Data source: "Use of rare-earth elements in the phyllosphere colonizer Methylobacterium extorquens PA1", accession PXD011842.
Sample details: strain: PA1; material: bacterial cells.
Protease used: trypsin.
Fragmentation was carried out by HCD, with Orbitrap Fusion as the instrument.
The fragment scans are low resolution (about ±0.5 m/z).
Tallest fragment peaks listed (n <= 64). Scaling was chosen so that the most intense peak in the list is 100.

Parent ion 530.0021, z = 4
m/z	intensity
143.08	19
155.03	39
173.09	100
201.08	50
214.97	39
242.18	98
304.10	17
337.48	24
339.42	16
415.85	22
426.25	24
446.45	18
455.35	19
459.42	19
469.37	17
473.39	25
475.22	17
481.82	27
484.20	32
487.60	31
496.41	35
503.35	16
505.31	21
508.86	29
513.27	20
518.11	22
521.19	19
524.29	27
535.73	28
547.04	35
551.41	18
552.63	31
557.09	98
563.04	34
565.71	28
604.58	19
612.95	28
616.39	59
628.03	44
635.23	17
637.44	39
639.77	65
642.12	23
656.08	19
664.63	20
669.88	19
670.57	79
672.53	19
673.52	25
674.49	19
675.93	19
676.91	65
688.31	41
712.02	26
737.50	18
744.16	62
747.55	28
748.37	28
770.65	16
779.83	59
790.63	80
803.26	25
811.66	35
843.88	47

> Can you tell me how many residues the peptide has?
A total of 19 residues.

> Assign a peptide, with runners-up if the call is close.
AEAC[Carbamidomethyl]QAM[Oxidation]GSDRLHGEILSR 0.98

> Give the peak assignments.
mz,ion
173.09,a2
201.08,b2
496.41,y13^3
639.77,y17^3
642.12,y11^2
670.57,y12^2
744.16,y13^2
779.83,y14^2
811.66,y7
843.88,y15^2

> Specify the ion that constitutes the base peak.
m/z 173.09 = a2; the first 2 residues (AE), charge 1+, minus CO.

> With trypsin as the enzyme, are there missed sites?
Yes: after R11 (1 in all).